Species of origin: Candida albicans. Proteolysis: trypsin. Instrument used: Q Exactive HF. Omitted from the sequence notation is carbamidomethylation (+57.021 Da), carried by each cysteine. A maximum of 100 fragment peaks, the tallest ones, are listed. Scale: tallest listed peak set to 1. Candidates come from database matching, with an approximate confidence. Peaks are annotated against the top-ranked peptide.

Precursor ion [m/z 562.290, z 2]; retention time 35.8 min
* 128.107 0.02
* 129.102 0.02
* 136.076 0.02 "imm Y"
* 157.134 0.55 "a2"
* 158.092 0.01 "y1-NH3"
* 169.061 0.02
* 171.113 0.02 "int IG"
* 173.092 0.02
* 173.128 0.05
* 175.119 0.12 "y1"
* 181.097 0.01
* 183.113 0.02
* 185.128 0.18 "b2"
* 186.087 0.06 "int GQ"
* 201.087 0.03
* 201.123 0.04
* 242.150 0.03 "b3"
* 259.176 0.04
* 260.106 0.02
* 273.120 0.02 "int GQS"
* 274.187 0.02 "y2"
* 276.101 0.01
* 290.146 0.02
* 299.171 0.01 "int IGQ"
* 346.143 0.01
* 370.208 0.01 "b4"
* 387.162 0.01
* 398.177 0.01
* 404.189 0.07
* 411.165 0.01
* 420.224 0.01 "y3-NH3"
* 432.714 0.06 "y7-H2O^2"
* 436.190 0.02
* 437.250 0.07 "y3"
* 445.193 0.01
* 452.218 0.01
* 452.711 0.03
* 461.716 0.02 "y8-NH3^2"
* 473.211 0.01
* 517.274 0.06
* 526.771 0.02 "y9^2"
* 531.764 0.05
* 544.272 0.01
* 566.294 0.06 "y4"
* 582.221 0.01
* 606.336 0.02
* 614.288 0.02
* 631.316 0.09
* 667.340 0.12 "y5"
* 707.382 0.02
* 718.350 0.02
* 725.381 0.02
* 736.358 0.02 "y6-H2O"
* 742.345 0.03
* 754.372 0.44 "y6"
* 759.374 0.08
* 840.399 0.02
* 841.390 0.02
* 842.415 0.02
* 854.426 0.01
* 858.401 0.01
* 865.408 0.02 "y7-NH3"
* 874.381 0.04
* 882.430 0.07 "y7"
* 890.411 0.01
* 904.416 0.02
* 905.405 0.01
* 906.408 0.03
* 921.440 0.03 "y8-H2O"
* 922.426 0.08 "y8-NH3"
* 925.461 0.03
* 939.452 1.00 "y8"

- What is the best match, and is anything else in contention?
  AIGQSTEYVR
Confidence: confident
Alternative assignments: none in contention